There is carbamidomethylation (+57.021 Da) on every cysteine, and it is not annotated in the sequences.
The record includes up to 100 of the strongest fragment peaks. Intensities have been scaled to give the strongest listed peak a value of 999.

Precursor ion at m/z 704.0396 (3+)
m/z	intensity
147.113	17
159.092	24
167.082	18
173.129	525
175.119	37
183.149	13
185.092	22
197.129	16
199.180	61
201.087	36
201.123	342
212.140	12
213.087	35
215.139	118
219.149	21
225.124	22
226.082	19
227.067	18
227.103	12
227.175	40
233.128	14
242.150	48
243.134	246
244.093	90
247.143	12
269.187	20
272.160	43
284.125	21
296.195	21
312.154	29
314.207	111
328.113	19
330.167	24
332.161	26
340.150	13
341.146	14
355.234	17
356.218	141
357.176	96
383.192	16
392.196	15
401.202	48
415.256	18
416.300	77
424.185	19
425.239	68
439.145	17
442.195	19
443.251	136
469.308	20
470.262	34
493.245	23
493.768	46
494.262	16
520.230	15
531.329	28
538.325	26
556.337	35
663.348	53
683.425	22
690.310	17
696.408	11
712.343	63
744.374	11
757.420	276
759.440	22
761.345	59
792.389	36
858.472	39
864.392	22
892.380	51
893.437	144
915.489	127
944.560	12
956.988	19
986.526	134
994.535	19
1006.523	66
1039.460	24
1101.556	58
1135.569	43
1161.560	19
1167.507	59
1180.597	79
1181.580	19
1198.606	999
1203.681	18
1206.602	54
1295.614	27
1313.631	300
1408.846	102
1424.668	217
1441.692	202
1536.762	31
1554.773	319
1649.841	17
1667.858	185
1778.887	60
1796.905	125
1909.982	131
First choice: SILEIIQDPDAGTPEDKLR
P(correct): 99%
Next best: none found
Modifications: none; Chemical formula: C91H152N24O33; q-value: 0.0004; Species: Nematostella vectensis; Observed mass: 2109.097 Da
Fragment ions:
ion	m/z
a_2+	173.129
y_1+	175.119
internal DP-CO	185.092
internal IL-CO	199.180
b_2+	201.123
internal DP	213.087
internal LE-CO	215.139
internal LE-H2O	225.124
internal PE	227.103
internal IL	227.175
internal IQ	242.150
internal LE	243.134
internal QD	244.093
internal PDA	284.125
b_3-H2O+	296.195
b_3+	314.207
internal DPD	328.113
internal QDP	341.146
internal IIQ	355.234
internal ILE	356.218
internal IQD	357.176
a_4+	415.256
y_3+	416.300
b_4-H2O+	425.239
internal PDAGT	442.195
b_4+	443.251
internal IIQD	470.262
y_9++	493.768
y_4+	531.329
b_5-H2O+	538.325
b_5+	556.337
y_13-H2O++	712.343
y_6+	757.420
y_7+	858.472
y_8+	915.489
y_9+	986.526
y_10+	1101.556
y_11-H2O+	1180.597
y_11-NH3+	1181.580
y_11+	1198.606
y_12-H2O+	1295.614
y_12+	1313.631
y_13-NH3+	1424.668
y_13+	1441.692
y_14-H2O+	1536.762
y_14+	1554.773
y_15-H2O+	1649.841
y_15+	1667.858
y_16-H2O+	1778.887
y_16+	1796.905
y_17+	1909.982

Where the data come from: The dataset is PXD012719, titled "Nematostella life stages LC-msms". The biological material was derived from Nematostella vectensis. Cleaved with trypsin. Source instrument: Q Exactive. Charge deconvolution was applied to those fragments whose charge was readable.